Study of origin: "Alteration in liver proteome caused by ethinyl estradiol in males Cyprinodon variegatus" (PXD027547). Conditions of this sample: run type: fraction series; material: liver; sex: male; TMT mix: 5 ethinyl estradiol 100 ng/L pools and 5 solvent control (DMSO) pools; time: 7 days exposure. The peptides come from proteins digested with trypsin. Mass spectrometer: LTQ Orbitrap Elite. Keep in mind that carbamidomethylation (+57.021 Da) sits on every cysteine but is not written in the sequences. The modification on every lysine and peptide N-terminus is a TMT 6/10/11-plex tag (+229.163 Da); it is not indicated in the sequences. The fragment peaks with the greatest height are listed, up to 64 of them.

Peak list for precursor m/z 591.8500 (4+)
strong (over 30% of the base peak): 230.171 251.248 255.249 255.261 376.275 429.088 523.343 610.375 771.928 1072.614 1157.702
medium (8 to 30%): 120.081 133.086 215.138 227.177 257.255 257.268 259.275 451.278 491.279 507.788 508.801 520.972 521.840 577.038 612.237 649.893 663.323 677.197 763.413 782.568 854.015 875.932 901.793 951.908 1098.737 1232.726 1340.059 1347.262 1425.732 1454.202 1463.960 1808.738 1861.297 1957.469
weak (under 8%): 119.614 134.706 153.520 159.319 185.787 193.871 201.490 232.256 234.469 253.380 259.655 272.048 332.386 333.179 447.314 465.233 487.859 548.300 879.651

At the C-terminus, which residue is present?
K, that is, lysine.

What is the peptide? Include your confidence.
{"KAQDNGLLEDVISFK": "high, 99%"}

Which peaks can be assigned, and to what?
m/z 376.28: y1
m/z 523.34: y2
m/z 610.38: y3
m/z 451.28: b4^2+
m/z 1072.61: b6
m/z 649.89: b8^2+
m/z 771.93: b10^2+
m/z 763.41: b10-NH3^2+
m/z 120.08: immonium F
m/z 230.17: whole tag

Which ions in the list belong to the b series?
b4, b6, b8 and b10.

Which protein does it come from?
Trifunctional enzyme subunit beta, mitochondrial (A0A3Q2EGP0), residues 193 to 207.

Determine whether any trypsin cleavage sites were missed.
1 found, after K1.

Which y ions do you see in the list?
y1, y2 and y3.